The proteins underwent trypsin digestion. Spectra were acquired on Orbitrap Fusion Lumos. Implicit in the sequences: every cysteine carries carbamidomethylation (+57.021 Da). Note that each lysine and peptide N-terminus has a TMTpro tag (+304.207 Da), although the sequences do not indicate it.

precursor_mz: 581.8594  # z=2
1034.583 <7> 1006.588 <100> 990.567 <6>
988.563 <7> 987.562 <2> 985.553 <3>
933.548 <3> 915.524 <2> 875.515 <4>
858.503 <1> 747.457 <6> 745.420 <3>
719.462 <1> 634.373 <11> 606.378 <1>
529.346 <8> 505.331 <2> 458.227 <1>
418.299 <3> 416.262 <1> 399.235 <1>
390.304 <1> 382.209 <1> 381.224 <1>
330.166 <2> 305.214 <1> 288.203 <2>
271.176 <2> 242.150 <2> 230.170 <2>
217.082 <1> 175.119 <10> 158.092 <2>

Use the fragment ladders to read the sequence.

The 2+ precursor ion, m/z 581.8594, has neutral mass 1161.704 Da.

The y ladder begins at 19.018 (water plus a proton) and is read from the C-terminus:
y1 175.119: +156.101 = R
y2 288.203: +113.084 = L/I
y3 416.262: +128.059 = Q
y4 529.346: +113.084 = L/I
y6 745.420: +216.074 = a mass that would fit D + T, or E + S
Delta mass, final y ion to intact peptide (MH+): 417.29 = L/I with the terminal +304.21

Reading the b ions from the N-terminus, with a proton (1.007) as the start:
b1 418.299: +417.292 = L/I with the terminal +304.21
b2 505.331: +87.032 = S
b3 634.373: +129.042 = E
b4 747.457: +113.084 = L/I
b5 875.515: +128.058 = Q
What is left from the last b ion to MH+ less water: 269.19 = a mass that would fit L/I + R

The peptide assignment is LSELQLR, for which the calculated mass is 1161.704 Da. The mass differences alone cannot distinguish L from I.

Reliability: confident
Peak identities: y(1)-17 = 158.09, y(1) = 175.12, y(2)-17 = 271.18, y(2) = 288.20, whole tag = 305.21, int. SEL = 330.17, a(1) = 390.30, y(3)-17 = 399.24, y(3) = 416.26, b(1) = 418.30, int. SELQ = 458.23, b(2) = 505.33, y(4) = 529.35, a(3) = 606.38, b(3) = 634.37, a(4) = 719.46, y(6) = 745.42, b(4) = 747.46, b(5) = 875.52